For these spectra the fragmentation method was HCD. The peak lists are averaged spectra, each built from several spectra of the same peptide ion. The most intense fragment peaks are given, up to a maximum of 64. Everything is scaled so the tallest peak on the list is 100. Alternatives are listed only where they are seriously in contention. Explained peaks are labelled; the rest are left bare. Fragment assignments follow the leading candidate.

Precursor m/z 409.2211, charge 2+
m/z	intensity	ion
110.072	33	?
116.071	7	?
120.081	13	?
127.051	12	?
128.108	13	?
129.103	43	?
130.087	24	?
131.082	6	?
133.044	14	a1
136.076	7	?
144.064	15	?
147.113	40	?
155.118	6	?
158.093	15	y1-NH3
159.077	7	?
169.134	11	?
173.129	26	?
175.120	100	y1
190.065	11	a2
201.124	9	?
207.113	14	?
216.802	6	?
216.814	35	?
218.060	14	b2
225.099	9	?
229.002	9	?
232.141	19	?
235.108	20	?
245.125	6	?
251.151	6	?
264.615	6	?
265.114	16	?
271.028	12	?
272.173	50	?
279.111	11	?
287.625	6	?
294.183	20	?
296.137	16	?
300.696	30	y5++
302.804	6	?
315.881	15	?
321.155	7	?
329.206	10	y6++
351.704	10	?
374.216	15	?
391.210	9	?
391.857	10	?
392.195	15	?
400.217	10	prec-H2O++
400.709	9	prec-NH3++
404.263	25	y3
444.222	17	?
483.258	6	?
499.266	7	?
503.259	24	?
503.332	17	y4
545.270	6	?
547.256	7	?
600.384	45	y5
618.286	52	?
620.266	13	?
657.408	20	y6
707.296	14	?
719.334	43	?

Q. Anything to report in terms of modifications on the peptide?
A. Yes, namely carbamidomethylation on C1.

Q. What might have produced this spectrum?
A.
* C[+57.0215]GPVTKR | secure

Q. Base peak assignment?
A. m/z: 175.120 | Ion: y1 | Description: the last residue (R), charge 1+

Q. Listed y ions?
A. y1, y3, y4, y5 and y6.

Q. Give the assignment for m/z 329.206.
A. Assignment for m/z 329.206: y6++, i.e. the last 6 residues (GPVTKR), charge 2+.

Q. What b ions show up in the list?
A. b2.